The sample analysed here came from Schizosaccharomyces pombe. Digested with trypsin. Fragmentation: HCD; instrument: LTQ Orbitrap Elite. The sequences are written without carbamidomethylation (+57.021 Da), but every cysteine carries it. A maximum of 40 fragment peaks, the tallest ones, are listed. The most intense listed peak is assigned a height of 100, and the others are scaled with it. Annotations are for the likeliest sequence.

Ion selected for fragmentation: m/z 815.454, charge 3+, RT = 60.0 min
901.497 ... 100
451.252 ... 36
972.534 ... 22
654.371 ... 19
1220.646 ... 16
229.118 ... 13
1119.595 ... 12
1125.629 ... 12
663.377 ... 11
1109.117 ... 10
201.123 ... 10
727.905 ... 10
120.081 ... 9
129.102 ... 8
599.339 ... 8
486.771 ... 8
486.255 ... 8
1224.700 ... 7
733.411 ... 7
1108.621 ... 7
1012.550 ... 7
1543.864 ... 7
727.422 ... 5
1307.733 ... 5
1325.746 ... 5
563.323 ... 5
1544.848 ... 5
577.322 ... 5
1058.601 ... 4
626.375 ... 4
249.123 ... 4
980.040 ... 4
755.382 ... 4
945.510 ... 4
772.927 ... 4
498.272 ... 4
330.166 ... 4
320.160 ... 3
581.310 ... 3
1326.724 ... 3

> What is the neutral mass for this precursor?
In daltons, 2443.340, from (m/z − 1.00728) × 3.

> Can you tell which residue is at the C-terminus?
Lysine (K)

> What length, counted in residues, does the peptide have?
The peptide is 24 residues long.

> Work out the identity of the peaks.
120.08 is imm. F | 129.10 is y1-H2O+ | 201.12 is a2+ | 229.12 is b2+ | 249.12 is int TF | 320.16 is int TFA | 330.17 is b3+ | 451.25 is y9++ | 486.26 is b5+ | 486.77 is y10++ | 498.27 is int PGMIV | 563.32 is b11++ | 577.32 is y5+ | 599.34 is b6+ | 654.37 is b13-H2O++ | 663.38 is b13++ | 727.91 is b14-H2O++ | 733.41 is y7+ | 901.50 is y9+ | 972.53 is y10+ | 980.04 is y19++ | 1012.55 is b10+ | 1108.62 is y22++ | 1109.12 is y22++ iso1 | 1119.60 is y11+ | 1125.63 is b11+ | 1220.65 is y12+ | 1224.70 is b12+ | 1307.73 is b13-H2O+ | 1325.75 is b13+ | 1543.86 is b15+

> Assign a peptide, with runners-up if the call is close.
VETGVIKPGMIVTFAPAGVTTEVK - secure, 99%

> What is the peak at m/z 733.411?
The ion y7+ accounts for m/z 733.411: the last 7 residues (GVTTEVK), charge 1+.

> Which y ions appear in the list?
y5, y7, y9, y10, y11, y12, y19 and y22.

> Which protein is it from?
Elongation factor 1-alpha-A (tef101, P0CT53), residues 265 to 288; the same sequence is also encoded elsewhere (other genes: 1).

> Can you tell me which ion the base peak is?
What appears at m/z 901.497 is y9+, namely the last 9 residues (PAGVTTEVK), charge 1+.